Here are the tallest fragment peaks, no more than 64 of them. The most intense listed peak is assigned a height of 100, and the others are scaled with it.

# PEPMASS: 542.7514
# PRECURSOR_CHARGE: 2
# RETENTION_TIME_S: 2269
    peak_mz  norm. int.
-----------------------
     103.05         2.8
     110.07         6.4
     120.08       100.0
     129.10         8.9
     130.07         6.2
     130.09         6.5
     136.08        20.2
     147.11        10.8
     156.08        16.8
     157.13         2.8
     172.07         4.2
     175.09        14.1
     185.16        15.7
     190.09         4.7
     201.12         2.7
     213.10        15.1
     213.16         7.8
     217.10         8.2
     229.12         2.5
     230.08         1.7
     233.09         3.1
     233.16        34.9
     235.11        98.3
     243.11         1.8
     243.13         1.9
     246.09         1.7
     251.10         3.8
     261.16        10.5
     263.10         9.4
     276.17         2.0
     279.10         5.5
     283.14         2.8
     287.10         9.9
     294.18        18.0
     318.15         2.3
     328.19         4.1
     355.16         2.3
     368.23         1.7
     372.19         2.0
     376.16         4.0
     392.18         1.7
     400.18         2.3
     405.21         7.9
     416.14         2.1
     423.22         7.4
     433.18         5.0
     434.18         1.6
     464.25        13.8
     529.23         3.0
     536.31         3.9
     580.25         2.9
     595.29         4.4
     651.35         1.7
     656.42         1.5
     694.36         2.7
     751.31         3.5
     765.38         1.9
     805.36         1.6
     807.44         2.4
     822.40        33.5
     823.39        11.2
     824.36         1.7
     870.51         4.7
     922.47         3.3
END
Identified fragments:
ion	m/z
y1	147.11
y2	294.18
y3	423.22
y4	536.31
y6	765.38
y7	822.40
b2	263.10
y1-H2O	129.10
y1-NH3	130.09
y2-H2O	276.17
y3-H2O	405.21
a2	235.11
int(DI-CO)	201.12
int(DI)	229.12
int(ND)	230.08
int(IE)	243.13
int(GND)	287.10
int(GNDI)	400.18
imm(F)	120.08
Ranking:
- DFGNDIEFK (secure)
Modifications: none | Formula: C49H69N11O17 | Theoretical neutral mass: 1083.4873 Da | Precursor mass error: +0.9 ppm | Matched intensity: 55% | Cleavages seen: 6 of 8 | Stretches of unproven order: D1-F2, N4-D5

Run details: The sample was digested using trypsin. The mass spectrometer used was Q Exactive HF, with HCD as the fragmentation method.